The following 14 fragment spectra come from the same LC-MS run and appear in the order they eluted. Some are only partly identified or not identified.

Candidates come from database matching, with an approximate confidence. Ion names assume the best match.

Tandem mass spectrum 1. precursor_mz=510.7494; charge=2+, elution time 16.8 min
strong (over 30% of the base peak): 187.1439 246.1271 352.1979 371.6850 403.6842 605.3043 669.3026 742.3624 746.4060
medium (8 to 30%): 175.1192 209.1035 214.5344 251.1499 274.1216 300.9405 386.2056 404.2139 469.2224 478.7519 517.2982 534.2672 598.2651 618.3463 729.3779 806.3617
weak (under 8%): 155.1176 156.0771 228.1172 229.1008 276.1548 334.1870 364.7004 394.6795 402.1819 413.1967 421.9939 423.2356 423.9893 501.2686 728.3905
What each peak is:
  175.1192 y1
  187.1439 a2
  334.1870 b3-H2O
  352.1979 b3
  371.6850 y6-CH4SO++
  394.6795 y6-H2O++
  403.6842 y6++
  423.2356 b4
  469.2224 y3
  478.7519 p-CH4SO++
  534.2672 b5-H2O
  598.2651 y4
  605.3043 y5-CH4SO
  669.3026 y5
  742.3624 y6-CH4SO
  806.3617 y6
Plausible peptides:
- TLHAEFM[Oxidation]R [0.85]
Formula: C44H69N13O13S | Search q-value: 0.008 | Order not fixed by the main ion series: T1-L2, F6-M7

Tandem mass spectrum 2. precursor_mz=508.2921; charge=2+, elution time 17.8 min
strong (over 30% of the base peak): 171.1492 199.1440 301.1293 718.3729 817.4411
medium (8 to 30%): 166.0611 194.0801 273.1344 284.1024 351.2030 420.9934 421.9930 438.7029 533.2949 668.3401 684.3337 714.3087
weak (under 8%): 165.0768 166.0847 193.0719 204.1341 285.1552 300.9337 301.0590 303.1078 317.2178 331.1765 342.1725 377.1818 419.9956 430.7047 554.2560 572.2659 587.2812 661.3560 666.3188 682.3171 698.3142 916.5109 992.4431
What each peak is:
  171.1492 a2
  199.1440 b2
  285.1552 int. VGQ
  317.2178 y3
  331.1765 y6++
  533.2949 y5
  661.3560 y6
  718.3729 y7
  817.4411 y8
  916.5109 y9
Plausible peptides:
- VVVGQSEAVK [0.90]
Formula: C44H78N12O15 | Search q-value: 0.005 | Order not fixed by the main ion series: S6-E7, A8-K10

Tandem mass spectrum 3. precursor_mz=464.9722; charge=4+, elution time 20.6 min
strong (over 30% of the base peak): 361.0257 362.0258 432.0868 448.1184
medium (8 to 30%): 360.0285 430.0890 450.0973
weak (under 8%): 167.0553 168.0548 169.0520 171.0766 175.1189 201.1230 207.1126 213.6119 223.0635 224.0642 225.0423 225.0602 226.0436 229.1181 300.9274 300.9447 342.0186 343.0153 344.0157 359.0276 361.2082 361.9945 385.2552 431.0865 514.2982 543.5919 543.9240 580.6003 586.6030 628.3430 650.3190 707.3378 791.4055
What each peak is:
  175.1189 y1
  201.1230 a2
  229.1181 b2
  385.2552 y3
  514.2982 y4
  543.5919 y13+++
  543.9240 y13+++ isotope
  586.6030 y14+++
  628.3430 y5
  650.3190 y10++
  707.3378 y11++
  791.4055 y6
Plausible peptides:
- VESQNHSFHYNEPLR [0.90]
Formula: C81H117N25O26 | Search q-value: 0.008 | Order not fixed by the main ion series: S3-Q4, H6-H9, P13-L14

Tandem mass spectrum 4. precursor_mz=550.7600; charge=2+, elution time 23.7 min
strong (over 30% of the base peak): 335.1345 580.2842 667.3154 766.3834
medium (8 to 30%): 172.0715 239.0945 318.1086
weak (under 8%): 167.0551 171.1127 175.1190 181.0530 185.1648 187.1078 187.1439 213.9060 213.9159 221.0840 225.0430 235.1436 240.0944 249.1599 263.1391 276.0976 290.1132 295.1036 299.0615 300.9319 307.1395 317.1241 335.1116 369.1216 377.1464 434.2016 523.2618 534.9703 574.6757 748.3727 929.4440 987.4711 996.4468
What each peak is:
  172.0715 b2
  175.1190 y1
  187.1078 int. VS
  235.1436 int. YV-CO
  263.1391 int. YV
  307.1395 a3
  317.1241 b3-H2O
  318.1086 b3-NH3
  335.1345 b3
  434.2016 b4
  523.2618 y5
  580.2842 y6
  667.3154 y7
  748.3727 y8-H2O
  766.3834 y8
  929.4440 y9
Plausible peptides:
- NGYVSGGGFSR [0.98]
Formula: C47H69N15O16 | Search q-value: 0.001 | Order not fixed by the main ion series: N1-G2, G7-S10

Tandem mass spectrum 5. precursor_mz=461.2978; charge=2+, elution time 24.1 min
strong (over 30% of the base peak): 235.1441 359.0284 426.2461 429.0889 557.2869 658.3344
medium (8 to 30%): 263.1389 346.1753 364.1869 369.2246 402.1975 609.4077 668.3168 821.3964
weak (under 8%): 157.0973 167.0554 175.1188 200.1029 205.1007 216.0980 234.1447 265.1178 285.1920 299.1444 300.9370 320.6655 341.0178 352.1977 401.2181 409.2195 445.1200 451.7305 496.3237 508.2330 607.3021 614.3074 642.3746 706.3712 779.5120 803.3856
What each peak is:
  200.1029 b3
  496.3237 y4
  609.4077 y5
  779.5120 y7
Plausible peptides:
- AAGIIVLHK [0.65]
Likely also present: VYTMGPPR [z=2] - y1 175.1188, b2 263.1389, b3 364.1869, y3 369.2246, y4 426.2461, y5 557.2869, y6 658.3344, y7 821.3964

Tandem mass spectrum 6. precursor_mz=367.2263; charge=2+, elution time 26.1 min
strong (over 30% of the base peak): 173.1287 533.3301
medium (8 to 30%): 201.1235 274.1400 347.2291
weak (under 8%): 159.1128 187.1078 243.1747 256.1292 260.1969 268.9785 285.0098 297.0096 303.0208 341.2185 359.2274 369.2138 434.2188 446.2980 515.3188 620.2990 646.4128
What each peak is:
  159.1128 int. SV-CO
  173.1287 a2
  187.1078 int. SV
  201.1235 b2
  256.1292 int. SVS-H2O
  260.1969 y2
  274.1400 int. SVS
  347.2291 y3
  369.2138 b4-H2O
  446.2980 y4
  515.3188 y5-H2O
  533.3301 y5
  646.4128 y6
Plausible peptides:
- SISVSLK [0.45]
- SLSVSIK [0.45]
The sequence fits with Ile and with Leu.

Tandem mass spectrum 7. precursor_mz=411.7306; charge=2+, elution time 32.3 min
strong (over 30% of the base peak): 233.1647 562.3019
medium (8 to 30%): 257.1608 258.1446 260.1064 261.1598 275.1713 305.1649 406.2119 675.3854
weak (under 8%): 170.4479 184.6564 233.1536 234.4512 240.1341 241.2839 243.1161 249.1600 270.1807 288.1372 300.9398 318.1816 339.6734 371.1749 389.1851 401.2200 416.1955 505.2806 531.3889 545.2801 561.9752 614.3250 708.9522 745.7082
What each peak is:
  233.1647 a2
  257.1608 y2-H2O
  258.1446 y2-NH3
  260.1064 int. MQ
  261.1598 b2
  270.1807 int. LGV
  275.1713 y2
  288.1372 int. GVM
  318.1816 b3
  389.1851 y3-NH3
  401.2200 int. LGVM
  406.2119 y3
  416.1955 int. GVMQ
  505.2806 y4
  545.2801 y5-NH3
  562.3019 y5
  675.3854 y6
Plausible peptides:
- FLGVMQK [0.95]
Formula: C38H63N9O9S | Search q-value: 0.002 | Order not fixed by the main ion series: Q6-K7

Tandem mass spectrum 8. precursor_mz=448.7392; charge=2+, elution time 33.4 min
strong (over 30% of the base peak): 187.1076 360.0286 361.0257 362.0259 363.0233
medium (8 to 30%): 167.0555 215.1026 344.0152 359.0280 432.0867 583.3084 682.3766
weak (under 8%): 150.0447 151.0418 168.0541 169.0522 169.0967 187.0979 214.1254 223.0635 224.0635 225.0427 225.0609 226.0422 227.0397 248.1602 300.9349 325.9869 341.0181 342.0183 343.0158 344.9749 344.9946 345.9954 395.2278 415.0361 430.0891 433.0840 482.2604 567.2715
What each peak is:
  187.1076 a2
  215.1026 b2
  248.1602 y2
  395.2278 y3
  482.2604 y4
  583.3084 y5
  682.3766 y6
Plausible peptides:
- DVVTSFTK [0.80]

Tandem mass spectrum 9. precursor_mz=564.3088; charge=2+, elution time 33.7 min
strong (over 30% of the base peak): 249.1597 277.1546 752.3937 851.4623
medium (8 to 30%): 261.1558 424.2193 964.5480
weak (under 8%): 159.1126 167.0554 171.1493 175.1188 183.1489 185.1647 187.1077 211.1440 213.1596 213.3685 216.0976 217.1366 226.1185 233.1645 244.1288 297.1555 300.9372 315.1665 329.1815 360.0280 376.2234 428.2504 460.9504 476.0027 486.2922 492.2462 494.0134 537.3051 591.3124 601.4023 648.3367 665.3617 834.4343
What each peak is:
  159.1126 int. VS-CO
  185.1647 int. LV-CO
  187.1077 int. VS
  213.1596 int. LV
  216.0976 int. SQ
  244.1288 y2-NH3
  249.1597 a2
  261.1558 y2
  277.1546 b2
  297.1555 int. VSQ-H2O
  315.1665 int. VSQ
  329.1815 int. SQI
  376.2234 b3
  424.2193 y3
  428.2504 int. LVSQ
  492.2462 int. SQIY
  537.3051 y4
  591.3124 b5
  648.3367 y5-NH3
  665.3617 y5
  752.3937 y6
  834.4343 y7-NH3
  851.4623 y7
  964.5480 y8
Plausible peptides:
- YLVSQIYNK [0.99]
Formula: C53H82N12O15 | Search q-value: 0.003 | Order not fixed by the main ion series: N8-K9

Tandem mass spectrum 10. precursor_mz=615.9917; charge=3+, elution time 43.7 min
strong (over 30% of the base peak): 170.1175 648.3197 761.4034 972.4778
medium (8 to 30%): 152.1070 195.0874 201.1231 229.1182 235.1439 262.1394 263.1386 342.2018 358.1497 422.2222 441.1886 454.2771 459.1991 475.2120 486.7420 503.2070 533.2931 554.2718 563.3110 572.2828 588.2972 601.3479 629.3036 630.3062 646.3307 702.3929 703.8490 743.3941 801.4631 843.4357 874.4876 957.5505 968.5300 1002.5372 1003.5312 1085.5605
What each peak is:
  201.1231 a2
  229.1182 b2
  342.2018 b3
  454.2771 y4
  601.3479 y5
  702.3929 y6
  801.4631 y7
  957.5505 y9
Plausible peptides:
- LDIVC[Carbamidomethyl]SNSGVVTFGHIK [0.90]
Formula: C81H132N22O25S | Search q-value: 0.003 | Order not fixed by the main ion series: L1-D2, V4-S8, G9-V10, G14-K17

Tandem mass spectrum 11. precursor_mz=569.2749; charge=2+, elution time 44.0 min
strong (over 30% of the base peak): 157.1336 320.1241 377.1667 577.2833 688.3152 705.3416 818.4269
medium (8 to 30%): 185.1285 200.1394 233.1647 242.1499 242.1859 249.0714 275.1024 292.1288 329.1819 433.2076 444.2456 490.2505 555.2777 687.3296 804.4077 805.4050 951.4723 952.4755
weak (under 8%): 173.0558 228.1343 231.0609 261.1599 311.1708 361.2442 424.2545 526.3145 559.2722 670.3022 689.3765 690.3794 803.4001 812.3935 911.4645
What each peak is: no assignments
Plausible peptides: no confident match

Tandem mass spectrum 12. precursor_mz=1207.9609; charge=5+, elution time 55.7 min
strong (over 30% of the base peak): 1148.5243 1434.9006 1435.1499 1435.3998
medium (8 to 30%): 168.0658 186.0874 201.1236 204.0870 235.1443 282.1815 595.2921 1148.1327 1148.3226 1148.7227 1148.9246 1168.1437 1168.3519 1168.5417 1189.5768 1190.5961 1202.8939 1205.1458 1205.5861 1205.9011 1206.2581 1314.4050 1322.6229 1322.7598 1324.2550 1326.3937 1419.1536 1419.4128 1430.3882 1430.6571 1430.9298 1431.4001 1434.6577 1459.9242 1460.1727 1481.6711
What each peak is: no assignments
Plausible peptides: no peptide assigned

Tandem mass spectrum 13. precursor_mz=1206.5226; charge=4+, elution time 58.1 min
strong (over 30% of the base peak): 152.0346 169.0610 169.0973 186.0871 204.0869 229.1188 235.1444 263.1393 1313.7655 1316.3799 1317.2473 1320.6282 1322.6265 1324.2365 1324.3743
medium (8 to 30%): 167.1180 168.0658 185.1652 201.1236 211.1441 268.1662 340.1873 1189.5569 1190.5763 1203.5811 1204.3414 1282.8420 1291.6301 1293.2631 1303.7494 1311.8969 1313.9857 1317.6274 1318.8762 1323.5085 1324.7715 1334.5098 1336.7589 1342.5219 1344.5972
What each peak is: no assignments
Plausible peptides: no peptide assigned

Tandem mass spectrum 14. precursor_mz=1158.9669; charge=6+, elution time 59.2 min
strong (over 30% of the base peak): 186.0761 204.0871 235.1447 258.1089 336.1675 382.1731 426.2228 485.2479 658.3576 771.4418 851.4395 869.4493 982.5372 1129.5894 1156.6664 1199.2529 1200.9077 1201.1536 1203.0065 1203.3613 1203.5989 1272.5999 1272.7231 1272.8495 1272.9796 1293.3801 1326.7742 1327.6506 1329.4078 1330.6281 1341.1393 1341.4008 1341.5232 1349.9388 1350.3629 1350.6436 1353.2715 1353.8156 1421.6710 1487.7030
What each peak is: no assignments
Plausible peptides: none found

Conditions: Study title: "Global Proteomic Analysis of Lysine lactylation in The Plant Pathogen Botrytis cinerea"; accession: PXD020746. Proteome-wide survey of lysine lactylation in the necrotrophic plant pathogen Botrytis cinerea. Mycelial proteins from a pooled set of cultures were digested, lactylated peptides were enriched with a pan anti-lactyllysine antibody and identified by LC-MS/MS; there is no comparison between conditions. Mycelia grown in YEPD, lysed in urea buffer, TCA/acetone precipitated, trypsin digested, high-pH reverse-phase fractionated, anti-lactyllysine immunoaffinity enriched; nanoLC C18 reversed-phase, Q Exactive Orbitrap data-dependent MS/MS. Proteins were subjected to digestion with trypsin. MS instrument: Q Exactive HF | fragmentation: HCD.